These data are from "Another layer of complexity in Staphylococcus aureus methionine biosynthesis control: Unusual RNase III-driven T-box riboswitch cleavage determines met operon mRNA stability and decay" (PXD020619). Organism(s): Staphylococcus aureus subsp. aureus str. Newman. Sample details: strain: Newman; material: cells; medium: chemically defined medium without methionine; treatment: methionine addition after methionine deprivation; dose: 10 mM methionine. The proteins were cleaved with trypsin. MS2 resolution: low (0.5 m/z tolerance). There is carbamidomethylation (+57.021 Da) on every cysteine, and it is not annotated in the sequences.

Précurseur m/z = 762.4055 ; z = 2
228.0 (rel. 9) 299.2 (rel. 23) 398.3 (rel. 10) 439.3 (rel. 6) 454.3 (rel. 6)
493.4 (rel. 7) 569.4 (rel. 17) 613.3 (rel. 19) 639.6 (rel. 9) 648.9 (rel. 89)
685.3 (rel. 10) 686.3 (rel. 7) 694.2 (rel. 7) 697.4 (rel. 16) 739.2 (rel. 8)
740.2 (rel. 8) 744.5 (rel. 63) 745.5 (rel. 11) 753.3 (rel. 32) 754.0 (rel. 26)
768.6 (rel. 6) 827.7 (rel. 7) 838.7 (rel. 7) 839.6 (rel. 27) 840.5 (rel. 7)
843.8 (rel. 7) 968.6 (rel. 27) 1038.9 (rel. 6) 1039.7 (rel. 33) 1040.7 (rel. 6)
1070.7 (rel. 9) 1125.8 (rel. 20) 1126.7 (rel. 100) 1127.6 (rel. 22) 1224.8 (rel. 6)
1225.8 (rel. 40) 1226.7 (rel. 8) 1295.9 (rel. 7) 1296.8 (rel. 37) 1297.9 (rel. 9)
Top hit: NIAVSAEAAQDYK[Label:13C(6)15N(2)]K[Label:13C(6)15N(2)]
Confidence in the match: 0.99
Mods: a heavy SILAC label on K13 and a heavy SILAC label on K14
Chemical formula: C53[13C]12H106N14[15N]4O23
Theoretical neutral mass: 1522.7962 Da
Precursor mass error: +0.1 ppm
Explained intensity: 74%
Bond coverage: 10 of 13
Taxon: Staphylococcus aureus
Observed mass: 1522.796 Da
Order not shown by the fragments: N1-I2, Y12-K14
Assignments:
228.0,b2
299.2,b3
398.3,b4
454.3,y3
569.4,y4
613.3,y11++
648.9,y12++
685.3,b7 or b13++
697.4,y5
753.3,precursor-H2O++
768.6,y6
827.7,b9
839.6,y7
840.5,y7 iso1
968.6,y8
1039.7,y9
1040.7,y9 iso1
1070.7,b11
1126.7,y10
1127.6,y10 iso1
1225.8,y11
1226.7,y11 iso1
1296.8,y12
1297.9,y12 iso1